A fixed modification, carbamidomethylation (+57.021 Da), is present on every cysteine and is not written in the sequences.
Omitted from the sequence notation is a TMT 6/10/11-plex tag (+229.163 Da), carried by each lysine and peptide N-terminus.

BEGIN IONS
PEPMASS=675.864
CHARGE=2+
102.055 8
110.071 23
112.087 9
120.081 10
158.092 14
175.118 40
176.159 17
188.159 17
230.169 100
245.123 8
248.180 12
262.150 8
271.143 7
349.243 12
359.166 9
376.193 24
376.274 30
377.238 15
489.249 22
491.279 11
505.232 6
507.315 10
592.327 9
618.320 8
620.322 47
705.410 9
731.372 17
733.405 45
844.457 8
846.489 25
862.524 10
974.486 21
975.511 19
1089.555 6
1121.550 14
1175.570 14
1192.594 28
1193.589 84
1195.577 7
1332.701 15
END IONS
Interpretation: FNEIIENSR
Conf.: very high, 99%
Runners-up: none in contention
Modifications: only the fixed ones; Taxon: Nematostella vectensis
Assigned peaks: y1+ = 175.118, y2+ = 262.150, y3+ = 376.193, y4+ = 505.232, y5+ = 618.320, y8+ = 974.486, b1+ = 377.238, b2+ = 491.279, b3+ = 620.322, b4+ = 733.405, b5+ = 846.489, y1-NH3+ = 158.092, y2-NH3+ = 245.123, y3-NH3+ = 359.166, a1+ = 349.243, a3+ = 592.327, a4+ = 705.410, Imm-E = 102.055, Imm-R-NH3 = 112.087, Imm-F = 120.081, intact tag = 230.169

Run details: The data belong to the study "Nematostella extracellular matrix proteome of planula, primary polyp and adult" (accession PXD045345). Taxonomy: Nematostella vectensis. Recorded for this sample: material: decellularized mesoglea (extracellular matrix). Protease: trypsin. The peptides were measured on Q Exactive.